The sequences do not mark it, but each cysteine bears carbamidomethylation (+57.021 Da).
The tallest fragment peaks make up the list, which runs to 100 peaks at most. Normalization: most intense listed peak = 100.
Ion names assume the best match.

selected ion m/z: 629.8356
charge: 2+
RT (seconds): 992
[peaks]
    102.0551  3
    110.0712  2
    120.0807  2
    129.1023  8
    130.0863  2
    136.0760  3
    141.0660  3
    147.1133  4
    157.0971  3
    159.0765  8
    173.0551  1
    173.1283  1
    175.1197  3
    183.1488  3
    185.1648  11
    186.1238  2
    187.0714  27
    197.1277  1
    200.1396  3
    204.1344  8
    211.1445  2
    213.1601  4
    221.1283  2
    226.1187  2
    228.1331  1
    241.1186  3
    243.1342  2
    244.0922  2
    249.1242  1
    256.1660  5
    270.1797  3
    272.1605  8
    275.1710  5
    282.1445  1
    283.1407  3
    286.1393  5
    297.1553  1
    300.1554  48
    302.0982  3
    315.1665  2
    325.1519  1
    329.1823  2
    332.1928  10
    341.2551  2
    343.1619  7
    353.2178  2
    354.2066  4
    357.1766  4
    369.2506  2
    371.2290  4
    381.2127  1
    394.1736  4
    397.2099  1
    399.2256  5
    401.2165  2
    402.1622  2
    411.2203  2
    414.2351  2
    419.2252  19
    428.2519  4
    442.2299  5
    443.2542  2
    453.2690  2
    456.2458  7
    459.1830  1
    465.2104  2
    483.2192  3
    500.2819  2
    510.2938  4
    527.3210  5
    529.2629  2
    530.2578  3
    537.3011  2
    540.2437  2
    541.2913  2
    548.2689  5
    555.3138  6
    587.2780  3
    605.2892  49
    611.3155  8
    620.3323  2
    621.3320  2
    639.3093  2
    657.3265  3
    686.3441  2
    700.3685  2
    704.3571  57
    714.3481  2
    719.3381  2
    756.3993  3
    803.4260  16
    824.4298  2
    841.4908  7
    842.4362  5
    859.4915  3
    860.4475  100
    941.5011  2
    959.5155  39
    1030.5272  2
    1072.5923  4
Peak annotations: 102.06 -> Imm-E, 129.10 -> y1-H2O, 130.09 -> y1-NH3, 147.11 -> y1, 157.10 -> internal-VG, 159.08 -> a2, 185.16 -> internal-IV-CO, 186.12 -> y2-H2O, 187.07 -> b2, 204.13 -> y2, 213.16 -> internal-IV, 243.13 -> internal-EI, 256.17 -> internal-VGV, 270.18 -> internal-IVG, 272.16 -> a3, 275.17 -> y3, 282.14 -> b3-H2O, 286.14 -> internal-VGE, 300.16 -> b3, 315.17 -> y4-NH3, 332.19 -> y4, 369.25 -> internal-IVGV, 371.23 -> a4, 381.21 -> b4-H2O, 399.23 -> b4, 401.22 -> y5-H2O, 419.23 -> y5, 428.25 -> a5, 456.25 -> b5, 527.32 -> a6, 530.26 -> y6-H2O, 537.30 -> b6-H2O, 548.27 -> y6, 555.31 -> b6, 587.28 -> y7-H2O, 605.29 -> y7, 686.34 -> y8-H2O, 704.36 -> y8, 803.43 -> y9, 842.44 -> y10-H2O, 860.45 -> y10, 941.50 -> y11-H2O, 959.52 -> y11, 1072.59 -> y12
Rank 1: GEIVGVVGESGAGK
Confidence: 99%
Not ruled out: -
Modifications: none; Formula: C53H91N15O20; Calculated mass: 1257.6565 Da; Error: +0.1 ppm; Matched intensity: 78%; Backbone bonds with an ion: 12 of 13; Protein: Peptide ABC transporter, ATP-binding protein (VC_0170, Q9KVH6); Position in protein: 33-46; Order not fixed by the main ion series: G1-E2

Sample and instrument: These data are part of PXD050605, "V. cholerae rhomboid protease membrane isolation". The sample analysed here came from Vibrio cholerae O1 biovar El Tor str. N16961. Sample details: strain: N16961; material: membrane fraction; fraction: gel band 10. Digestion of the proteins employed trypsin. Acquisition instrument: Orbitrap Fusion Lumos.